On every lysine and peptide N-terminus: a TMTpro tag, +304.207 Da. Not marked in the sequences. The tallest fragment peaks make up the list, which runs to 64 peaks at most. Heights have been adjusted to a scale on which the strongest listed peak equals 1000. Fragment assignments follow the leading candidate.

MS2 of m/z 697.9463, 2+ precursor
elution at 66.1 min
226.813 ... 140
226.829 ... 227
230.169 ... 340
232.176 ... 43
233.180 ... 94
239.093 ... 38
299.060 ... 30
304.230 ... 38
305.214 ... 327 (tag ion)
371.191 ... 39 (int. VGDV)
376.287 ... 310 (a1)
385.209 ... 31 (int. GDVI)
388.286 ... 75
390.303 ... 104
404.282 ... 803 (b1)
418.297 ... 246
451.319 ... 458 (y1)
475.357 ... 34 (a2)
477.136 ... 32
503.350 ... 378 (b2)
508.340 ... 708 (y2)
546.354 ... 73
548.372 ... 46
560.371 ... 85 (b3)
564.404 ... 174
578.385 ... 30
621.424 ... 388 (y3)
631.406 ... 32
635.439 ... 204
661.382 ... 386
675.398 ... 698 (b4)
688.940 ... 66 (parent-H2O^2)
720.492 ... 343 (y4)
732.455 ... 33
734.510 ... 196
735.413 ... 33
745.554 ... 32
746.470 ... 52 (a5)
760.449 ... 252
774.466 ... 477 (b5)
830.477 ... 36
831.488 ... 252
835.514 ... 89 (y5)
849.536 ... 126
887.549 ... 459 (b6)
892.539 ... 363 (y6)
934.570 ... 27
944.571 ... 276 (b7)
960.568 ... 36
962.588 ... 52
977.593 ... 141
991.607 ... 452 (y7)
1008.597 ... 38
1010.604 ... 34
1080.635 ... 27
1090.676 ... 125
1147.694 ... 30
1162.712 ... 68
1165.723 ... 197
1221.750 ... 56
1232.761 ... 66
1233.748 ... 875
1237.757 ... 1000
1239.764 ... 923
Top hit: VVGDVIGK, 99%
Theoretical neutral mass: 1393.8790 Da
Explained intensity: 49%
Taxon: Bdellovibrio bacteriovorus
Stretches of unproven order: none

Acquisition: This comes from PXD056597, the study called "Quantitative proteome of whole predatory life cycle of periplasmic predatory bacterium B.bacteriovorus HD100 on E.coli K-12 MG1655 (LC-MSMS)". The sample originates from Bdellovibrio bacteriovorus HD100. Sample conditions: strain: HD100 and K-12 MG1655; material: cell pellet; genotype: wild type; medium: Ca/HEPES buffer. Proteolytic enzyme: trypsin. What were the spectra measured on? Orbitrap Fusion Lumos.